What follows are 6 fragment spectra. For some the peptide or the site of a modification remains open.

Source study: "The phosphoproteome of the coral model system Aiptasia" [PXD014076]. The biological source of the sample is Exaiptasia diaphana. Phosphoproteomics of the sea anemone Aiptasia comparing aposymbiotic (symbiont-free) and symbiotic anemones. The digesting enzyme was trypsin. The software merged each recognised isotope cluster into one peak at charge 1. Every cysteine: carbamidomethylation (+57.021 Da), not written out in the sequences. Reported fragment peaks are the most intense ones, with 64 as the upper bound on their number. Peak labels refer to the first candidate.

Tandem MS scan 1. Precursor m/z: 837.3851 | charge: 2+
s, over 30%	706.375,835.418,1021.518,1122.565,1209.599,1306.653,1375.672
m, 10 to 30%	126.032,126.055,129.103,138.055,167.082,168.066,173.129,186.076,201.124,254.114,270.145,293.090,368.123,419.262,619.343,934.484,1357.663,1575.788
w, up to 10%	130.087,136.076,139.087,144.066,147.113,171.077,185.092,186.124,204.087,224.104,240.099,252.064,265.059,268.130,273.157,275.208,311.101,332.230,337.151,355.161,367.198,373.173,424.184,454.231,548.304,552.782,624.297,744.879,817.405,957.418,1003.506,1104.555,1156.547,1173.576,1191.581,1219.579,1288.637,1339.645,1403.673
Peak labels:
147.113  y1
275.208  y2
332.230  y3
419.262  y4
548.304  y5
619.343  y6
706.375  y7
835.418  y8
934.484  y9
1021.518  y10
1122.565  y11
1209.599  y12
1306.653  y13
201.124  b2
368.123  b3
129.103  y1-18
130.087  y1-17
817.405  y8-18
1003.506  y10-18
1104.555  y11-18
552.782  y11-18^2+
1191.581  y12-18
1288.637  y13-18
1375.672  y14-98
744.879  y15-98^2+
270.145  b3-98
367.198  b4-98
454.231  b5-98
173.129  a2
167.082  internal PS-18
185.092  internal PS
186.124  internal GK
265.059  internal S[+79.9663]P
273.157  internal SGK
373.173  internal PSTS
Best hit: SIS[+79.9663]PSTSVESAESGKK (99%)
Elemental formula: C65H113N18O31P
Mass error: -0.0 ppm
Share of listed intensity explained: 72%
Protein's organism: Exaiptasia diaphana
Observed mass: 1672.756 Da

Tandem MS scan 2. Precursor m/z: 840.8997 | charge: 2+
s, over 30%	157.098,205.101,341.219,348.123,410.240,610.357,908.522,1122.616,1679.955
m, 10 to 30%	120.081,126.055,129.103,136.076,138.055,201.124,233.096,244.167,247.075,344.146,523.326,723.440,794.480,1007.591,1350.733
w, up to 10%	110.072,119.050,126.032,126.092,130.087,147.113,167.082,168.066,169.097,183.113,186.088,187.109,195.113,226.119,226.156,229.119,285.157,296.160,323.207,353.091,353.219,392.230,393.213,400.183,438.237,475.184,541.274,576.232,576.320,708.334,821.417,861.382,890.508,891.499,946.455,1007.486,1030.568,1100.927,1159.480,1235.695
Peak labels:
147.113  y1
244.167  y2
341.219  y3
708.334  y6
821.417  y7
233.096  b2
348.123  b3
576.232  b5
129.103  y1-18
130.087  y1-17
226.156  y2-18
323.207  y3-18
410.240  y4-98
523.326  y5-98
610.357  y6-98
723.440  y7-98
794.480  y8-98
908.522  y9-98
1007.591  y10-98
1122.616  y11-98
1235.695  y12-98
1350.733  y13-98
205.101  a2
183.113  internal LS-18
186.088  internal NA
195.113  internal PP
201.124  internal LS
229.119  internal DL
247.075  internal MD
285.157  internal VNA
344.146  internal DLD
400.183  internal DVNA
475.184  internal MDLD
Best hit: TMDLDVNALSIS[+79.9663]PPK (99%)
Elemental formula: C69H118N17O27PS
Mass error: +0.4 ppm
Share of listed intensity explained: 74%
Protein's organism: Exaiptasia diaphana
Observed mass: 1679.785 Da

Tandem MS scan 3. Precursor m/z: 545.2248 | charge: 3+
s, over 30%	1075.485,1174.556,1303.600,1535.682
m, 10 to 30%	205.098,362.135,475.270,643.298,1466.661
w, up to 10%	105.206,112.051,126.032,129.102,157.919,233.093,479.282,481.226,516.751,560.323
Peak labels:
481.226  y9^2+
1075.485  y10
1174.556  y11
1303.600  y12
1466.661  y13
643.298  y12-18^2+
233.093  b2-98
362.135  b3-98
Best hit: S[+79.9663]YEVNEEGSGGNRR (90%)
Elemental formula: C61H97N22O29P
Mass error: -0.2 ppm
Share of listed intensity explained: 68%
Observed mass: 1632.653 Da

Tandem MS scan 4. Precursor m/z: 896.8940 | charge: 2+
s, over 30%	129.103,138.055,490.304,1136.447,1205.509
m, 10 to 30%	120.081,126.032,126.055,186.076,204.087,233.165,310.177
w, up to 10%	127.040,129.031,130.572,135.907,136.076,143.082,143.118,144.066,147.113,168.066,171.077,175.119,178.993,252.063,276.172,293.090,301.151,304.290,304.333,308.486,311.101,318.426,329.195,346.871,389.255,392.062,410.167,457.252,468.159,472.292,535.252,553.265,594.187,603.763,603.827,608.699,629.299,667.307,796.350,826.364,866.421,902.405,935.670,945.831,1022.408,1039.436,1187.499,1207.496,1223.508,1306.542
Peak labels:
147.113  y1
310.177  y2
553.265  y4
667.307  y5
796.350  y6
1039.436  y8
389.255  b3
490.304  b4
129.103  y1-18
535.252  y4-18
1022.408  y8-17
1205.509  y10-98
472.292  b4-18
1223.508  b10-17
233.165  a2
120.081  imm F
136.076  imm Y
Best hit: LFKTPS[+79.9663]QDENQDYK (98%)
Elemental formula: C75H114N19O30P
Mass error: +1.0 ppm
Share of listed intensity explained: 44%
Protein's organism: Exaiptasia diaphana
Observed mass: 1791.773 Da

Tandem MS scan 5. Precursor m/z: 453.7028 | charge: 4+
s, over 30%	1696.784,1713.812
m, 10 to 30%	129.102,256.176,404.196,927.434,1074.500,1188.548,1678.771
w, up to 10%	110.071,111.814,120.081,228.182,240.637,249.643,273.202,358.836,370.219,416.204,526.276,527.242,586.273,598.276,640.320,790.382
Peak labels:
404.196  y3
790.382  y6
927.434  y7
1074.500  y8
358.836  y8^3+
1188.548  y9
256.176  b2
370.219  b3
129.102  y1-18
120.081  b2-17^2+
526.276  b5-98
640.320  b6-98
527.242  b9-98^2+
228.182  a2
110.071  imm H
Best hit: RVNS[+79.9663]SNFHEEKPCK (55%); RVNSS[+79.9663]NFHEEKPCK (40%)
Observed mass: 1810.782 Da

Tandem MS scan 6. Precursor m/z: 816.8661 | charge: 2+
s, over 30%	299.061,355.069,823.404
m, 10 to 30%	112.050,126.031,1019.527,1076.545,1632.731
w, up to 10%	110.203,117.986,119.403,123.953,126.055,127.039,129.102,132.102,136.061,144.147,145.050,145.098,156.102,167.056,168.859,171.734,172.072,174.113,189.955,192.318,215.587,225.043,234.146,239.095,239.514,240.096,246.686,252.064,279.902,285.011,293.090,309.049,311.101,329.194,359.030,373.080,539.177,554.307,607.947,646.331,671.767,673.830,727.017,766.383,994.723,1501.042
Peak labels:
329.194  y3
554.307  y6
766.383  y8
823.404  y9
1019.527  y11
1076.545  y12
539.177  b6-18
1632.731  parent
Best hit: GDDGPDGPVGPDGPAGPR (90%)
Elemental formula: C67H101N21O27
Mass error: +0.0 ppm
Share of listed intensity explained: 25%
Protein's organism: Exaiptasia diaphana
Observed mass: 1631.718 Da